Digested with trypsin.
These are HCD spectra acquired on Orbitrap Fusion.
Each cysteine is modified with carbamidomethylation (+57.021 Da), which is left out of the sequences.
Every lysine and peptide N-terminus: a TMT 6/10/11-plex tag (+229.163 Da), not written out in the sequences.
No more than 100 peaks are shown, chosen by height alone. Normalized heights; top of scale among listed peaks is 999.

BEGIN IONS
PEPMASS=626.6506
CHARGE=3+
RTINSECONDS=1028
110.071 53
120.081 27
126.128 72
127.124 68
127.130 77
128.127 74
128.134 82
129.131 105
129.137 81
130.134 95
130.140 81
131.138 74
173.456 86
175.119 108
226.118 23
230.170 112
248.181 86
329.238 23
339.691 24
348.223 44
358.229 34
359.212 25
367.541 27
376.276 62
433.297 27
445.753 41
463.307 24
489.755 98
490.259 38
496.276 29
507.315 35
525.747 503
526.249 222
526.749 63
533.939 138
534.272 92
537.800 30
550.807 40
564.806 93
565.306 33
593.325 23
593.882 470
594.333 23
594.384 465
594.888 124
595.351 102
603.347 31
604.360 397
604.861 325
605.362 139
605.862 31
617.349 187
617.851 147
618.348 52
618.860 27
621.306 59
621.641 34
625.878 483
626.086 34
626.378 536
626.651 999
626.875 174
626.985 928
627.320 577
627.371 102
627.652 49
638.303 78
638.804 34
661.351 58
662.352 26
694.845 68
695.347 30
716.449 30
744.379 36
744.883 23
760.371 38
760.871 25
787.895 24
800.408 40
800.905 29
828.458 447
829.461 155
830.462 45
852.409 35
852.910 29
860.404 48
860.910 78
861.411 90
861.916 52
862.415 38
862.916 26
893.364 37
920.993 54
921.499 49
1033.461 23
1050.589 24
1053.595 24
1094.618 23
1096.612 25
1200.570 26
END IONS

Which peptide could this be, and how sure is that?
  EYRPCDPQLVSER, 0.99

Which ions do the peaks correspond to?
626.651 is parent^3+; 626.985 is parent^3+ 13C; 627.320 is parent^3+ 13C2; 525.747 is b(6)^2+; 828.458 is y(7); 526.249 is b(6)^2+ 13C; 829.461 is y(7) 13C; 230.170 is tag ion; 175.119 is y(1); 129.131 is reporter ion; 130.134 is reporter ion; 128.134 is reporter ion; 130.140 is reporter ion; 129.137 is reporter ion; 638.303 is b(8)^2+; 127.130 is reporter ion; 131.138 is reporter ion; 128.127 is reporter ion; 126.128 is reporter ion; 694.845 is b(9)^2+; 127.124 is reporter ion; 526.749 is b(6)^2+ 13C2; 661.351 is b(3)-NH3; 627.652 is parent^3+ 13C3; 830.462 is y(7) 13C2; 760.371 is y(12)^2+; 744.379 is b(10)^2+; 852.409 is b(12)^2+; 638.804 is b(8)^2+ 13C; 603.347 is y(5); 695.347 is b(9)^2+ 13C; 852.910 is b(12)^2+ 13C; 1200.570 is y(10); 662.352 is b(3)-NH3 13C; 359.212 is b(1); 760.871 is y(12)^2+ 13C; 339.691 is b(3)^2+; 787.895 is b(11)^2+; 744.883 is b(10)^2+ 13C; 1033.461 is b(6)-NH3

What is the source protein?
Spectrin beta chain, non-erythrocytic 2 (SPTBN2, O15020), residues 603 to 615.

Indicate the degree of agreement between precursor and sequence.
theoretical_mz=626.6508; error=-0.2 ppm.

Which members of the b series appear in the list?
b1, b3, b6, b8, b9, b10, b11 and b12.